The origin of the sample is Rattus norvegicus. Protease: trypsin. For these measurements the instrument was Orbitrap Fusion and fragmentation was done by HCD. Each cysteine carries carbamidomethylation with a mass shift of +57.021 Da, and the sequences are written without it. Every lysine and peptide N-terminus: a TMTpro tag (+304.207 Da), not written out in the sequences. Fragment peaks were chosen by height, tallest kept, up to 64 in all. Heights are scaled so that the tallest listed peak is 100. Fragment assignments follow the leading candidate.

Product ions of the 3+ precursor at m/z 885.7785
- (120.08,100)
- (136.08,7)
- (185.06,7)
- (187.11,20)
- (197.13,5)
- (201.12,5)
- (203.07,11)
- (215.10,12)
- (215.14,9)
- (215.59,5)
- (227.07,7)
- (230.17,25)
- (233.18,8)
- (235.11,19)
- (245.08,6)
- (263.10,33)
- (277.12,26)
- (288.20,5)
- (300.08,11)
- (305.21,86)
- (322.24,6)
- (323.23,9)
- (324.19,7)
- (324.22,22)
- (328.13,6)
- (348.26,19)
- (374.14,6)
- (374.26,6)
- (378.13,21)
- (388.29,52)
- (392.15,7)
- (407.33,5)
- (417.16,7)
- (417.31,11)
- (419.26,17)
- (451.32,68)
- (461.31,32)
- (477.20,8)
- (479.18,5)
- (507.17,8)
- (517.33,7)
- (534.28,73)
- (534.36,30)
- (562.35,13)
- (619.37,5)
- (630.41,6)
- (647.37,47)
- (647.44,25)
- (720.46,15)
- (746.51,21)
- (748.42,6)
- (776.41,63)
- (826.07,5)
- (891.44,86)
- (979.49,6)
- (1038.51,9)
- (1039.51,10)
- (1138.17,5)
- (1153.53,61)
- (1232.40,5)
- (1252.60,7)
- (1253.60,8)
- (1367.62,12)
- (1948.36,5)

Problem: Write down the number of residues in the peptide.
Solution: It contains 17 residues.

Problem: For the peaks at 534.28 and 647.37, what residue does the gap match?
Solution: Gap: 113.09 | Match: leucine or isoleucine (L/I) | Residue mass: 113.08

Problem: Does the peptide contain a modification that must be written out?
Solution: Yes - oxidation on M16.

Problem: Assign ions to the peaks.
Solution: 451.32 -> y1, 419.26 -> b1, 534.28 -> b2, 647.37 -> b3, 776.41 -> b4, 891.44 -> b5, 1038.51 -> b6, 1153.53 -> b7, 1252.60 -> b8, 1367.62 -> b9, 534.36 -> y2-CH4SO, 647.44 -> y3-CH4SO, 746.51 -> y4-CH4SO, 619.37 -> a3, 748.42 -> a4, 185.06 -> internal-DS-H2O, 187.11 -> internal-DV-CO, 203.07 -> internal-DS, 215.10 -> internal-DV, 227.07 -> internal-ED-H2O, 235.11 -> internal-DF-CO, 245.08 -> internal-ED, 263.10 -> internal-DF, 277.12 -> internal-FE, 374.14 -> internal-EDF-H2O, 378.13 -> internal-DFD, 392.15 -> internal-EDF, 417.16 -> internal-DVDS, 477.20 -> internal-DFDV, 479.18 -> internal-SDFE, 507.17 -> internal-EDFD, 120.08 -> Imm-F, 305.21 -> cleaved tag, 1039.51 -> b6 isotope, 1253.60 -> b8 isotope

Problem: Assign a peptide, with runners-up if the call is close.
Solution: NDLEDFDVDSDFEVLM(+15.99)K (0.90)

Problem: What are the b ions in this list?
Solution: b1, b2, b3, b4, b5, b6, b7, b8 and b9.